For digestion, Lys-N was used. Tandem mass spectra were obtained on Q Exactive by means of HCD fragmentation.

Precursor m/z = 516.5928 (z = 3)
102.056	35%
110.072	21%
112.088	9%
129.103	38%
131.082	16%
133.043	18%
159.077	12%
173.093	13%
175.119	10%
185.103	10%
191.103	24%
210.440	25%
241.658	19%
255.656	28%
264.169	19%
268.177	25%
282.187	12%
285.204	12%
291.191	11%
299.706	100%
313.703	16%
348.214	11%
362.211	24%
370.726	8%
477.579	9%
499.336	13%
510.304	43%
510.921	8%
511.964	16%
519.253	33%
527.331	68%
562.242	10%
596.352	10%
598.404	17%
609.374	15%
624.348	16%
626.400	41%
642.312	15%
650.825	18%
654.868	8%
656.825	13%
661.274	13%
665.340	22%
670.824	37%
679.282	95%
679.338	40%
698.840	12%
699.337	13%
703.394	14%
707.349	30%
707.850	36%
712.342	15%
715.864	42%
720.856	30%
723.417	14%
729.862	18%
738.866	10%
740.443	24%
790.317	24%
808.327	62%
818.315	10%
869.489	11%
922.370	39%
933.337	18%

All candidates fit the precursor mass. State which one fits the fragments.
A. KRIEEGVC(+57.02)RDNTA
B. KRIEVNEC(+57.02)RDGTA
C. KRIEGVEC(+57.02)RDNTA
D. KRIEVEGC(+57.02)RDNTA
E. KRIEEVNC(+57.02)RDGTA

Which one? B, KRIEVNEC(+57.02)RDGTA.

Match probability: 0.99
What each peak is:
| m/z | ion |
|---|---|
| 102.056 | imm E |
| 112.088 | imm R-NH3 |
| 131.082 | int. GT-CO |
| 133.043 | imm C(cam) |
| 159.077 | int. GT |
| 173.093 | y2-H2O+ |
| 191.103 | y2+ |
| 255.656 | b4-NH3++ |
| 264.169 | b4++ |
| 268.177 | b2-NH3+ |
| 285.204 | b2+ |
| 313.703 | b5++ |
| 362.211 | b6-NH3++ |
| 370.726 | b6++ |
| 499.336 | a4+ |
| 510.304 | b4-NH3+ |
| 510.921 | precursor-NH3+++ |
| 519.253 | y5+ |
| 527.331 | b4+ |
| 598.404 | a5+ |
| 609.374 | b5-NH3+ |
| 626.400 | b5+ |
| 642.312 | b10-NH3++ |
| 650.825 | b10++ |
| 661.274 | y6-H2O+ |
| 670.824 | b11-NH3++ |
| 679.282 | y6+ |
| 679.338 | b11++ |
| 720.856 | b12-H2O++ |
| 723.417 | b6-NH3+ |
| 729.862 | b12++ |
| 740.443 | b6+ |
| 790.317 | y7-H2O+ |
| 808.327 | y7+ |
| 869.489 | b7+ |
| 922.370 | y8+ |